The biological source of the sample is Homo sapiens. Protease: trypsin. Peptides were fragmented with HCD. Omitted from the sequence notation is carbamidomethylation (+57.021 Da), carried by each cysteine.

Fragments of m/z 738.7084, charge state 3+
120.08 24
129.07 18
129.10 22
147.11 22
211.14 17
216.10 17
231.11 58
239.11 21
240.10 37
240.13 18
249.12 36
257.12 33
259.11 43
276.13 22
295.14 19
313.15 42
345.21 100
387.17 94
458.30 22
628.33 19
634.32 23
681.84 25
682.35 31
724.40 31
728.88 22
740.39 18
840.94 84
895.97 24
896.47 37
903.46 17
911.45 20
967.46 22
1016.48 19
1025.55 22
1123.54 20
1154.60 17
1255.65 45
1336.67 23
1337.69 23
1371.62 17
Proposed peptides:
1. EFQQPSQITESTIHEIPTK as its M+1 isotope (90%)
Elemental formula: C97H153N25O34 | Theoretical neutral mass: 2212.1012 Da | Explained intensity: 66% | Bonds covered: 8 of 18 | Source protein: Centrosomal protein of 170 kDa (CEP170, Q5SW79) | Location: 247-265 | Taxon: Homo sapiens | Observed mass: 2213.103 Da (M+1 peak) | Residues whose order the peaks leave open: E1-Q4, P5-I8, S11-I13, H14-E15, P17-T18
Marked peaks: 147.11 = y1+ +K; 345.21 = y3+ +PT; 458.30 = y4+ +I; 724.40 = y6+ +HE; 1025.55 = y9+ +STI; 1154.60 = y10+ +E; 1255.65 = y11+ +T; 628.33 = y11++; 840.94 = y15++; 129.10 = y1-H2O+; 740.39 = y13-NH3++; 895.97 = y16-H2O++; 896.47 = y16-NH3++; 259.11 = b2-H2O+; 387.17 = b3-H2O+; 249.12 = a2+; 211.14 = internal IP; 216.10 = internal SQ; 257.12 = internal QQ; 276.13 = internal FQ; 295.14 = internal QPS-H2O; 313.15 = internal QPS; 120.08 = imm(F)